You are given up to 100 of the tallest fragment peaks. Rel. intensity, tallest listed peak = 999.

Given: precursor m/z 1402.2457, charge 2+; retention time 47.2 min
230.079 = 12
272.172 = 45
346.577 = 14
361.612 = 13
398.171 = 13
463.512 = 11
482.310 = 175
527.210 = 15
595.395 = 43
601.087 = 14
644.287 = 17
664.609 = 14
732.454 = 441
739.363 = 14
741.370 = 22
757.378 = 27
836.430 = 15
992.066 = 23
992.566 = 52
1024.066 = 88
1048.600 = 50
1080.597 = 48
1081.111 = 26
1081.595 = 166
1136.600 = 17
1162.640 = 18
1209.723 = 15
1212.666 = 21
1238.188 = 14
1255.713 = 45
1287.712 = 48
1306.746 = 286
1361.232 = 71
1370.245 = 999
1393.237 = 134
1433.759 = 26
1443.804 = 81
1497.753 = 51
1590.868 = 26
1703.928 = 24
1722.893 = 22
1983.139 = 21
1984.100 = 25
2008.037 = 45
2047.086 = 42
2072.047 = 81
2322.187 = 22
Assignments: 272.172 is y2 +PR, 482.310 is y4 +PL, 595.395 is y5 +I, 732.454 is y6 +H, 1081.595 is y9 +PHD, 1306.746 is y11 +PK, 1443.804 is y12 +H, 1703.928 is y14 +LM[Oxidation], 1024.066 is y17^2 +PFV, 1080.597 is y18^2 +L, 1238.188 is y21^2 +SVE, 1287.712 is y22^2 +V, 230.079 is b3 +GGD, 644.287 is b7, 757.378 is b8 +L, 1497.753 is b14, 1722.893 is b16 +PK, 2072.047 is b19 +PHD, 2322.187 is b21 +HI, 992.066 is y17-CH4SO^2, 1048.600 is y18-CH4SO^2, 1136.600 is y19-NH3^2, 1255.713 is y22-CH4SO^2, 398.171 is b5-H2O, 739.363 is b8-H2O, 836.430 is b9-H2O, 1433.759 is b14-CH4SO, 2008.037 is b19-CH4SO, 1370.245 is precursor-CH4SO^2, 1393.237 is precursor-H2O^2, 992.566 is y17-CH4SO^2 isotope
Best candidate: GGDVSVELPFVLM[Oxidation]HPKPHDHIPLPR, very strong
PTMs: oxidation on M13
Formula: C128H199N35O34S
Mass error: +4.6 ppm
From protein: Beta-arrestin-2 (ARRB2, P32121)
Species: Homo sapiens
Residues the ladder does not order: G1-D3, S5-E7, P9-V11, L12-M13, P15-K16, P17-D19, P22-L23, P24-R25

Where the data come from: The sample derives from Homo sapiens. Digested with trypsin. Fragmentation technique: HCD.